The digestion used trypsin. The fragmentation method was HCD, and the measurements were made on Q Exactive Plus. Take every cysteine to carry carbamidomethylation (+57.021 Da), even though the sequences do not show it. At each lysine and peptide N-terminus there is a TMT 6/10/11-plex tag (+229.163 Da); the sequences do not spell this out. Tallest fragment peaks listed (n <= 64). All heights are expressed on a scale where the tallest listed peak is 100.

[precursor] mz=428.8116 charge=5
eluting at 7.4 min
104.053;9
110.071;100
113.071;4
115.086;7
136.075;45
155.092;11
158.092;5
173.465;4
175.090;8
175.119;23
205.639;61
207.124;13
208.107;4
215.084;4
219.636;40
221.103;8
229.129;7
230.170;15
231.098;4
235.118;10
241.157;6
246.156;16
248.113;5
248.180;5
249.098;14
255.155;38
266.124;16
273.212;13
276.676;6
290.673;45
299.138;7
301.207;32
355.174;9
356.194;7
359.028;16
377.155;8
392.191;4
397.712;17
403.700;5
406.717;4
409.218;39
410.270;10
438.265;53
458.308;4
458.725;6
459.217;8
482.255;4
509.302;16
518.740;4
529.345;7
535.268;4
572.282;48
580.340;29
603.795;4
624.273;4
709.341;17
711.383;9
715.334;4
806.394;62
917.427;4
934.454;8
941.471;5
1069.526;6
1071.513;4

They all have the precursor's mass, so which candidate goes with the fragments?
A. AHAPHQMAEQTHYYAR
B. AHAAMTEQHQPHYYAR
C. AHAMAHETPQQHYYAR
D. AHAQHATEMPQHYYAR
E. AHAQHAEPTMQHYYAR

B fits best. Matched b and y fragment ions: 11 for A, 25 for B, 14 for C, 13 for D and 11 for E.

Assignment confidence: 0.99
Annotated peaks: {"104.05": "Imm-M", "110.07": "Imm-H", "136.08": "Imm-Y", "158.09": "y1-NH3", "175.12": "y1", "207.12": "internal PH-CO", "219.64": "b2++", "229.13": "y2-NH3", "230.17": "whole tag", "231.10": "internal TE", "235.12": "internal PH", "246.16": "y2", "255.16": "b3++", "266.12": "internal QH", "273.21": "a1", "290.67": "b4++", "301.21": "b1", "355.17": "y5++", "356.19": "b5++", "392.19": "y3-NH3", "397.71": "b6-H2O++", "403.70": "y6++", "406.72": "b6++", "409.22": "y3", "410.27": "a2", "438.27": "b2", "459.22": "y7-NH3++", "509.30": "b3", "535.27": "b8++", "572.28": "y4", "580.34": "b4", "603.80": "b9++", "709.34": "y5", "711.38": "b5", "715.33": "y11++", "806.39": "y6", "917.43": "y7-NH3", "934.45": "y7", "941.47": "b7", "1069.53": "b8", "1071.51": "y8"}